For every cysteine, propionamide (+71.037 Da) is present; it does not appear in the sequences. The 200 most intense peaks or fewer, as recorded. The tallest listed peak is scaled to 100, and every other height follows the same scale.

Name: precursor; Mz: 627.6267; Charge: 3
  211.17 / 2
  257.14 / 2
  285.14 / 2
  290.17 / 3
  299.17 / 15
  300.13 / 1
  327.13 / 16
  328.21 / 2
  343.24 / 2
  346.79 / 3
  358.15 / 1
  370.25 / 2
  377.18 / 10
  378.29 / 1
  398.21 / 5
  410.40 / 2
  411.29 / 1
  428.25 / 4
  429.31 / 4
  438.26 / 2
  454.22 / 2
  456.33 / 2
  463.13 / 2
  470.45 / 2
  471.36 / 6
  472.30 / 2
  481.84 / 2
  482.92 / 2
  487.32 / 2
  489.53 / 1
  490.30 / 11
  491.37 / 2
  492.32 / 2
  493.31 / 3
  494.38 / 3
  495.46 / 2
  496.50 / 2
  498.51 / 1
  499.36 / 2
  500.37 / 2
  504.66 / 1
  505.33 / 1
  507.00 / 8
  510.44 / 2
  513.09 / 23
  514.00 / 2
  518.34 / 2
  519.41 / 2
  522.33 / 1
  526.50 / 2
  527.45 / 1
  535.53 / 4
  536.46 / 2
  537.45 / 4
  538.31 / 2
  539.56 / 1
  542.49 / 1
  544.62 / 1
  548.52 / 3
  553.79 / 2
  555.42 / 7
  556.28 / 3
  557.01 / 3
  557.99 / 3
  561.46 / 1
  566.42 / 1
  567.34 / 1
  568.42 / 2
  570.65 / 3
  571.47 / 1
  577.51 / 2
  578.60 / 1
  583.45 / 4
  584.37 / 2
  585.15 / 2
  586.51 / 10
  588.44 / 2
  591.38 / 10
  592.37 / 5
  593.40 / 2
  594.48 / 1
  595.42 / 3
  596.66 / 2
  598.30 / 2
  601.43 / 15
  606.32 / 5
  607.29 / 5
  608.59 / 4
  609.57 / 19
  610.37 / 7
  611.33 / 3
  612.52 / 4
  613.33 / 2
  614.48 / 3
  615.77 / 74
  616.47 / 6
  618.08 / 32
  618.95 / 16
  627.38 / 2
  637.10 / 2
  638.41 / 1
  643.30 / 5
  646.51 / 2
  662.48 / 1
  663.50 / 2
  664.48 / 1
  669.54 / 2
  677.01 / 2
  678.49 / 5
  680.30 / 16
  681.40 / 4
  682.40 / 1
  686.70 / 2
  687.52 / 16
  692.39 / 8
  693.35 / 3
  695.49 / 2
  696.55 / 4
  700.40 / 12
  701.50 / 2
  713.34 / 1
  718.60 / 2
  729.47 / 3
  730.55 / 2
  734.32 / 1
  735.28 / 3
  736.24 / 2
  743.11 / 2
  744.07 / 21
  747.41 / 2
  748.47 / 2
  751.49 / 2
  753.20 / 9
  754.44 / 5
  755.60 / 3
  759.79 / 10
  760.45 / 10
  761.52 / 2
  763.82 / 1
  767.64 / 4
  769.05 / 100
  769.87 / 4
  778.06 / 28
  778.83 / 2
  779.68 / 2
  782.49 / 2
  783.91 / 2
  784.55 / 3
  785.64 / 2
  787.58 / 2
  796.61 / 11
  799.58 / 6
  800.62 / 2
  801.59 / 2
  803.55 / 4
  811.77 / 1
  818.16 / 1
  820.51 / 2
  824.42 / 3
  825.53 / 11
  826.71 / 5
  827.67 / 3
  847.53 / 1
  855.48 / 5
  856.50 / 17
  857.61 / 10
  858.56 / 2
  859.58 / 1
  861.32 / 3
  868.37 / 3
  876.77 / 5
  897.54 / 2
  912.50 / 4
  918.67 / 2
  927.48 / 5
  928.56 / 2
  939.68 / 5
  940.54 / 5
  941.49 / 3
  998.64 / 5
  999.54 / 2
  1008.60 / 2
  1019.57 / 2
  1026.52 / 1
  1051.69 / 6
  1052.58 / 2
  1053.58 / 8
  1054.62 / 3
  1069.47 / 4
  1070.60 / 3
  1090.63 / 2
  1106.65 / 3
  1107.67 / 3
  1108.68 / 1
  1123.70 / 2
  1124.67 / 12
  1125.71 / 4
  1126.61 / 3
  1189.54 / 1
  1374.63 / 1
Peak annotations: y(2) 290.17; y(3) 377.18; y(4) 490.30; y(5) 591.38; y(6) 692.39; y(7) 855.48; y(11)^2 601.43; y(15)^2 778.06; b(2) 327.13; b(6) 680.30; b(8) 868.37; b(14)^2 753.20; b(15)^2 796.61; y(15)-H2O^2 769.05; b(11)-H2O^2 586.51; b(13)-H2O^2 687.52; b(14)-H2O^2 744.07; a(2) 299.17; y(3) isotope 378.29; y(4) isotope 491.37; y(5) isotope 592.37; b(6) isotope 681.40; y(6) isotope 693.35
Proposed sequence: YYPNAASTGTYTTLSDR (firm, 99%)
Modified residues: none | Elemental formula: C82H121N21O30 | Calculated mass: 1879.8588 Da | Matched intensity: 32% | Observed mass: 1879.858 Da

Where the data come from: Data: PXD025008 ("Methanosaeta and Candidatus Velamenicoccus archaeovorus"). Metaproteomics of a methanogenic limonene-degrading enrichment culture containing Methanosaeta and the Omnitrophica (OP3) epibiont Candidatus Velamenicoccus archaeovorus, to study its predatory metabolism. Two replicate cultures were split by differential centrifugation into three cell fractions (10kS cells, 100S aggregates, 100S cells), each separated by SDS-PAGE into 10 gel slices. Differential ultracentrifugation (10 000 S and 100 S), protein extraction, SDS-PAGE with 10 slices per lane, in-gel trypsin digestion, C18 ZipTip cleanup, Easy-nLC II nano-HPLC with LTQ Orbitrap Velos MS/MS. Sample conditions: run type: fraction series; organism: Methanosaeta and Candidatus Velamenicoccus archaeovorus (enrichment culture); material: cells; medium: methanogenic medium with limonene as carbon source; extract: 10 000 S pellet (10kS cells); fraction: gel slice 10. Digestion was done with trypsin. Fragmentation by CID; spectra measured on LTQ Orbitrap Velos. Fragment m/z values are accurate only to about 0.5.